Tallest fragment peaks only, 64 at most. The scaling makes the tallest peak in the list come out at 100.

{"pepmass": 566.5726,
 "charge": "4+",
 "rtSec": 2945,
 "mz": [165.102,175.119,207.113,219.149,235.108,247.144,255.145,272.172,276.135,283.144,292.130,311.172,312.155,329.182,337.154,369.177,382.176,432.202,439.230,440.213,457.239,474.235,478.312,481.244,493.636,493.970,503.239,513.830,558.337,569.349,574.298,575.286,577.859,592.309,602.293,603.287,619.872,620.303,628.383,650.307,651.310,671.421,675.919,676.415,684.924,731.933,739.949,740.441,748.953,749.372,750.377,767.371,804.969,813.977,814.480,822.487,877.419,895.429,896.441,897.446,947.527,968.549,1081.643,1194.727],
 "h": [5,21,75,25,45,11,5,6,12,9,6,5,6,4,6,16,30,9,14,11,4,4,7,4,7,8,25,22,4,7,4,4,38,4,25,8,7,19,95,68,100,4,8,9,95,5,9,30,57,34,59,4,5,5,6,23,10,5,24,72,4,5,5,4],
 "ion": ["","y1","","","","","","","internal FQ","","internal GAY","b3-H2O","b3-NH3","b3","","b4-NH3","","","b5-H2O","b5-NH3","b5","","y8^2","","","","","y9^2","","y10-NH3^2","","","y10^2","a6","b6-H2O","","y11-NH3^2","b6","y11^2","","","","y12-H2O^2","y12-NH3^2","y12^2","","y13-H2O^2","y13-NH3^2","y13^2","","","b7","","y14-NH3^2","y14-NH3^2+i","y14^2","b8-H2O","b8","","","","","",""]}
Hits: {"QSLGAYFQLTQAVRLGNLKR": "99%"}
Elemental formula: C101H167N31O28
Monoisotopic mass: 2262.2597 Da
Source protein: Probable 26S proteasome non-ATPase regulatory subunit 3 (Rpn3, P25161)
Location: 316-335
Organism: Drosophila melanogaster
Precursor neutral mass: 2262.261 Da
Residues whose order the peaks leave open: Q1-L3, G4-A5, V13-K19
Looks chimeric with: SFFVFAC[Carbamidomethyl]PR [z=2] - 235.108 = b2, 272.172 = y2, 382.176 = b3, 432.202 = y3, 481.244 = b4, 503.239 = y4, 650.307 = y5, 749.372 = y6, 896.441 = y7

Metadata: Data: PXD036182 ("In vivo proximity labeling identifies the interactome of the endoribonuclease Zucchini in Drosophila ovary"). Source species: Drosophila melanogaster. Recorded for this sample: material: ovary; extract: streptavidin-enriched biotinylated peptides. Digested with trypsin. Measured on Orbitrap Eclipse (HCD).